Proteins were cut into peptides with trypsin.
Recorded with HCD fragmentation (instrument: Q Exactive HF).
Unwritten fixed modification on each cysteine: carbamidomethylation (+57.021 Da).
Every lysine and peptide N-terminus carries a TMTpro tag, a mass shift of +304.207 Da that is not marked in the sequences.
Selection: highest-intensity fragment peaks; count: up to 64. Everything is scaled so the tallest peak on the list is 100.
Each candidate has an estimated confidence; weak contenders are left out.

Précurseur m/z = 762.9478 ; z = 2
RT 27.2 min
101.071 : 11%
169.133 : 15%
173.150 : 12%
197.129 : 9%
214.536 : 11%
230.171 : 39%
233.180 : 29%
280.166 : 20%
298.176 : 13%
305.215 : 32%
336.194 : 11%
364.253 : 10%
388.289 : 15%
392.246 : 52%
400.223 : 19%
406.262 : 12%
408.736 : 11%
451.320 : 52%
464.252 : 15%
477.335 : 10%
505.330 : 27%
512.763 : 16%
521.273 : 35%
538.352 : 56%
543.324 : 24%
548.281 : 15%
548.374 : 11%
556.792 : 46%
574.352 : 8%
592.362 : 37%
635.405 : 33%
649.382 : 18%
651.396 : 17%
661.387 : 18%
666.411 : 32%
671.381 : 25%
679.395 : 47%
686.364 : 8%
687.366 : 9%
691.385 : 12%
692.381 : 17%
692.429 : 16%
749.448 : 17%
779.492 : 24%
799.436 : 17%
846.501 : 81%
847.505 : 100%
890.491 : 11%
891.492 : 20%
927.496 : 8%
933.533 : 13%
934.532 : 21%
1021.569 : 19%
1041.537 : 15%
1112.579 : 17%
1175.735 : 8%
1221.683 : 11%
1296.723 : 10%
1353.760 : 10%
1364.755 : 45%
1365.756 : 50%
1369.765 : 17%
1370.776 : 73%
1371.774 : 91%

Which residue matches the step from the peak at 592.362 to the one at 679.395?
The separation is 87.033, consistent with serine (S) at residue mass 87.032.

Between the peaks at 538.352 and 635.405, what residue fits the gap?
The difference is 97.053, which corresponds to proline (P), residue mass 97.053.

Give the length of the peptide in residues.
The peptide is 10 residues long.

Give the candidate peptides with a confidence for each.
SLSSPGGPSK - confident, 99%

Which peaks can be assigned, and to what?
305.215 is whole tag | 364.253 is a1 | 392.246 is b1 | 451.320 is y1 | 477.335 is a2 | 505.330 is b2 | 538.352 is y2 | 574.352 is b3-H2O | 592.362 is b3 | 635.405 is y3 | 651.396 is a4 | 661.387 is b4-H2O | 679.395 is b4 | 692.429 is y4 | 749.448 is y5 | 846.501 is y6 | 890.491 is b7 | 933.533 is y7

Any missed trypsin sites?
None were missed.

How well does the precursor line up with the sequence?
With a calculated m/z of 762.9475, the error comes to +0.4 ppm.

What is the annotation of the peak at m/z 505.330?
The signal at m/z 505.330 is annotated b2: the first 2 residues (SL), charge 1+.